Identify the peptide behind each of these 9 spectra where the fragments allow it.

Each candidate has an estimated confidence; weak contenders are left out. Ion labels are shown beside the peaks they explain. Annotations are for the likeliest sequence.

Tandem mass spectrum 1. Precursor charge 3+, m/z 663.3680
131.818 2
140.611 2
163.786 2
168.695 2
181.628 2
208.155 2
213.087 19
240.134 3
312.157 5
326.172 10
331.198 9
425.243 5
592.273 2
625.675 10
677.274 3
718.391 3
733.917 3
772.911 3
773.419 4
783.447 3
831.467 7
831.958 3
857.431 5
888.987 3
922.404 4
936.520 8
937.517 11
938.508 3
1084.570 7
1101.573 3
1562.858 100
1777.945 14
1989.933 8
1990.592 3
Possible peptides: not identified

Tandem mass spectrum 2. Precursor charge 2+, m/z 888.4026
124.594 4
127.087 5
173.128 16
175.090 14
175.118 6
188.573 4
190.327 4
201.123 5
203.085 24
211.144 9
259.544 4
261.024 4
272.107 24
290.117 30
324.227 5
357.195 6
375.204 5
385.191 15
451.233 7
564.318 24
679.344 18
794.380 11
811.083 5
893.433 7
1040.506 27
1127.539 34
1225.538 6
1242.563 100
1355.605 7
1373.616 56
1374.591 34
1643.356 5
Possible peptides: no confident match

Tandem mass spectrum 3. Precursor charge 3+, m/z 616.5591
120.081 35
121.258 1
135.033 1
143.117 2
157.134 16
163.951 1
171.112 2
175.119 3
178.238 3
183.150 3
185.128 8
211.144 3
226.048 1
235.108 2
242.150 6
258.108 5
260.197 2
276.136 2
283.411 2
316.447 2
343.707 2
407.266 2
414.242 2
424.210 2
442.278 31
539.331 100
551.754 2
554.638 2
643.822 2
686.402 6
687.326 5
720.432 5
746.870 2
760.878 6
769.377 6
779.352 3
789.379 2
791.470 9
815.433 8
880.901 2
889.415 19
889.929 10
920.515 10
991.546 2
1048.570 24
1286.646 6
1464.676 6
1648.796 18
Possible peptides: no confident match

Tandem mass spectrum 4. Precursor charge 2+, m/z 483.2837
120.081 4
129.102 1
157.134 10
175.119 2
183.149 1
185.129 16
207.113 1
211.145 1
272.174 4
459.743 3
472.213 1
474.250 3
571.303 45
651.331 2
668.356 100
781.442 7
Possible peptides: unidentified

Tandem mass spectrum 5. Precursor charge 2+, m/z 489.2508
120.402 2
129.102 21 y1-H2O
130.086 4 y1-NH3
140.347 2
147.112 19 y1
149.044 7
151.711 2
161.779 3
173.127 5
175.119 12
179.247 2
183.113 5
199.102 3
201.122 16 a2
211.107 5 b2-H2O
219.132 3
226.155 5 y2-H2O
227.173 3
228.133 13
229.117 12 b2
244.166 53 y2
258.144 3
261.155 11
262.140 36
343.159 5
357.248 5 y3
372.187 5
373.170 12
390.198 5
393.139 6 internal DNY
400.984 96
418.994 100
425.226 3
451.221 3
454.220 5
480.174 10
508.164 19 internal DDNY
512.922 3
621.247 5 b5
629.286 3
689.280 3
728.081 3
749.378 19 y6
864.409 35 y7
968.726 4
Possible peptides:
1) LDDNYIPK | 0.85
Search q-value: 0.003
Taxon: Trichoplusia ni
Order not shown by the fragments: D3-Y5

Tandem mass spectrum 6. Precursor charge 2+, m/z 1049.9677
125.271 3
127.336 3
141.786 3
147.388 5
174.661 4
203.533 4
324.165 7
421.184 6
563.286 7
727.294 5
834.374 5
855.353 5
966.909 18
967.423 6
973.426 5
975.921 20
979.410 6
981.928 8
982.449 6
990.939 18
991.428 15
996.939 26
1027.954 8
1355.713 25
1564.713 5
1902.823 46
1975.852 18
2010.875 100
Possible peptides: not identified

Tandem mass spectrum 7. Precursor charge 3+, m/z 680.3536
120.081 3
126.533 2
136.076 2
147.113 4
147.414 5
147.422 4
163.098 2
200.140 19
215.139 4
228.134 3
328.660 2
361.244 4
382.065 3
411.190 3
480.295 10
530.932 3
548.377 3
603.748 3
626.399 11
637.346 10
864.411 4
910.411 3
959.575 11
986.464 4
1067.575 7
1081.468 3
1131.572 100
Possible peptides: none found

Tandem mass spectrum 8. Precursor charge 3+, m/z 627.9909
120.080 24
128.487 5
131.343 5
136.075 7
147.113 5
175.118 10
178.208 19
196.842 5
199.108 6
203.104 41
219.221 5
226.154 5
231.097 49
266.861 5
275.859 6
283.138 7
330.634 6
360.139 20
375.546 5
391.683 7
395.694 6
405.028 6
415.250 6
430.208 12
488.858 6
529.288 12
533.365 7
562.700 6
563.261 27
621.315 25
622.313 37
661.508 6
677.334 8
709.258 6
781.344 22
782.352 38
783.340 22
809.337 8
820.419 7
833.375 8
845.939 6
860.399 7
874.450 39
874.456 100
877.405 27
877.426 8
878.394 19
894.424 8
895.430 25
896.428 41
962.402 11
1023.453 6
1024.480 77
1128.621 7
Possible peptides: not identified

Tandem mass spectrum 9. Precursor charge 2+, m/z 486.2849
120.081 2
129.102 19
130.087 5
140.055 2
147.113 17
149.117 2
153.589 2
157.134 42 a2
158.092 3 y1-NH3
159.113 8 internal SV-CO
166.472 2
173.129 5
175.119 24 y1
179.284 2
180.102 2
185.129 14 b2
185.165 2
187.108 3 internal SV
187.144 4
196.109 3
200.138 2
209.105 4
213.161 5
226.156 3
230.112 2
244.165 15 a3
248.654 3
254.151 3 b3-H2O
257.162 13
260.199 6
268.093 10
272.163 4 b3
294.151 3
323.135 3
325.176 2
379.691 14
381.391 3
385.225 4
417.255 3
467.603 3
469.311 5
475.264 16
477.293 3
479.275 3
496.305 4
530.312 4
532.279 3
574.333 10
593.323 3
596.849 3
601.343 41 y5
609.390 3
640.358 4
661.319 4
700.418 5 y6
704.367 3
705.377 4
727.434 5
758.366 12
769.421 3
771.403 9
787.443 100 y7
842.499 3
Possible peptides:
1) AISVANQIR | 0.80

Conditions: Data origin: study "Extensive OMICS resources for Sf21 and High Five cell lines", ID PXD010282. Organisms in this study: Spodoptera frugiperda and Trichoplusia ni. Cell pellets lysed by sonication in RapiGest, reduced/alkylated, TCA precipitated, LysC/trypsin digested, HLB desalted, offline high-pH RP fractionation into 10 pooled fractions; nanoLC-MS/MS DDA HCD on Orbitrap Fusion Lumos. The protease used was trypsin. Note that fragments of known charge are reported as if singly charged.